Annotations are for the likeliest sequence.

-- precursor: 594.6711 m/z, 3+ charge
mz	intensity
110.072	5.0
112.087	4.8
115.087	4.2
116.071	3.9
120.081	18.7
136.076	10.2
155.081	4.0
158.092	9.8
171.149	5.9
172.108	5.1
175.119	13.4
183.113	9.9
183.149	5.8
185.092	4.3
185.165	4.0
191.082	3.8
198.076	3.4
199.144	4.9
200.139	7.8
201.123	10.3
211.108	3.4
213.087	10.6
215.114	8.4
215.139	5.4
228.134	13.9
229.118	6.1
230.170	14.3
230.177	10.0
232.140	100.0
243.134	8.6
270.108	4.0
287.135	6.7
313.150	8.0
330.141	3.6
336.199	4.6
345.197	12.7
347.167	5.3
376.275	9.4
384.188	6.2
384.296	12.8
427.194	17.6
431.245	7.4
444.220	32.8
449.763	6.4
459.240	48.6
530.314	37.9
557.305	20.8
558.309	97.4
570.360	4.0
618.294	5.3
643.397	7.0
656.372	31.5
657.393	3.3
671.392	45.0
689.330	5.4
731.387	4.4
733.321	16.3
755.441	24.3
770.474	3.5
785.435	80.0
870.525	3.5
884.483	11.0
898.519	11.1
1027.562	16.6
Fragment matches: {"175.119": "y1 +R", "232.140": "y2 +G", "347.167": "y3 +D", "444.220": "y4 +P", "557.305": "y5 +L", "656.372": "y6 +V", "755.441": "y7 +V", "884.483": "y8 +E", "345.197": "b1 +[+229.1629]-D", "459.240": "b2 +N", "558.309": "b3 +V", "671.392": "b4 +L", "785.435": "b5 +N", "898.519": "b6 +L", "1027.562": "b7 +E", "158.092": "y1-NH3", "215.114": "y2-NH3", "330.141": "y3-NH3", "427.194": "y4-NH3", "431.245": "a2", "530.314": "a3", "643.397": "a4", "870.525": "a6", "171.149": "internal-VV-CO", "185.092": "internal-PD-CO", "199.144": "internal-VV", "200.139": "internal-LN-CO", "201.123": "internal-EV-CO", "211.108": "internal-EV-H2O", "213.087": "internal-PD", "215.139": "internal-LE-CO", "228.134": "internal-LN", "229.118": "internal-EV", "243.134": "internal-LE", "270.108": "internal-PDG", "112.087": "R-NH3 immonium", "230.170": "intact tag"}
Putative peptide: [+229.1629]-DNVLNLEVVLPDGR [99%]
PTMs: a TMT 6/10/11-plex tag on the N-terminus; Monoisotopic mass: 1780.9886 Da; Mass error: +1.6 ppm; Backbone bonds with an ion: 13 of 13; Protein: Probable D-lactate dehydrogenase, mitochondrial (LDHD, Q86WU2); Residues: 185-198; Species: Homo sapiens; Neutral mass: 1780.991 Da; Order not shown by the fragments: none

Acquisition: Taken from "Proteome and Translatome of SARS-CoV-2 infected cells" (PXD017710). Organism: Homo sapiens. The sample: run type: fraction series; material: cells; fraction: 3. Protein cleavage by trypsin. Fragment spectra were generated by HCD and measured on Q Exactive HF.